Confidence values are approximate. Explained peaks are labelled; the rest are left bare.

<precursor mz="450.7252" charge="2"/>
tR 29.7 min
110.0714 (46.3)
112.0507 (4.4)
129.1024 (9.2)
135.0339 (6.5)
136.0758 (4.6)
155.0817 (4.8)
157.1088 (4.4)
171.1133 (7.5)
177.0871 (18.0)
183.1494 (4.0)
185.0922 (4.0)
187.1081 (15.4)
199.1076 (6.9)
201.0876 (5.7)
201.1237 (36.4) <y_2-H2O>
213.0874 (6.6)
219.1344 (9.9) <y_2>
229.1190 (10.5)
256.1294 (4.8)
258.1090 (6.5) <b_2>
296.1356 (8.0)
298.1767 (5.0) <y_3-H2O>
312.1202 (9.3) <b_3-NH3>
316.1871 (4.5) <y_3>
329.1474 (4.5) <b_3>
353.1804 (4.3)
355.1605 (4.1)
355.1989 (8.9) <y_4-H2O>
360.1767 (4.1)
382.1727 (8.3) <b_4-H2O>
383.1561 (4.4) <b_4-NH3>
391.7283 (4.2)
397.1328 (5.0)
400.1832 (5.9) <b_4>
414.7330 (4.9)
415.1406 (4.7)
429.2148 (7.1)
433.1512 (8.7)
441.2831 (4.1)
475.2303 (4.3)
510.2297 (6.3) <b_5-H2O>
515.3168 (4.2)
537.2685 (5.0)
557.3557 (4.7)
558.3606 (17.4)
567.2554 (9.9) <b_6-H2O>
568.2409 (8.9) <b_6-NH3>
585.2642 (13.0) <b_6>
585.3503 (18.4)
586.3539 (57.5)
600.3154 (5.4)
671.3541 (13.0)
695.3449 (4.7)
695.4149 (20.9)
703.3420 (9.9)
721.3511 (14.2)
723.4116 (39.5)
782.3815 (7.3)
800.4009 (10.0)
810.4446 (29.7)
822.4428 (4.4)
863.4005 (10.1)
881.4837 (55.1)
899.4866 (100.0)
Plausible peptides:
  QEAAQGPTV: 99%
PTMs: none; Calculated mass: 899.4349 Da; Error: +1.1 ppm; Bond coverage: 5 of 8; Protein match: EMILIN-2 (EMILIN2, Q9BXX0)

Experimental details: The biological source of the sample is Homo sapiens. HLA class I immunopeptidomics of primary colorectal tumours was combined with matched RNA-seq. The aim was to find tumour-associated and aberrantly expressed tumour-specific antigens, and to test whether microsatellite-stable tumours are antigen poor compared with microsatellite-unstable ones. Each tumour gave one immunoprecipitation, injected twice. Sample conditions: material: primary tumor tissue (large intestine); clinical group: mucinous adenocarcinoma; extract: HLA class I peptides (W6/32 immunoprecipitation). Protease digestion: not performed. The instrument in this experiment was Orbitrap Ascend.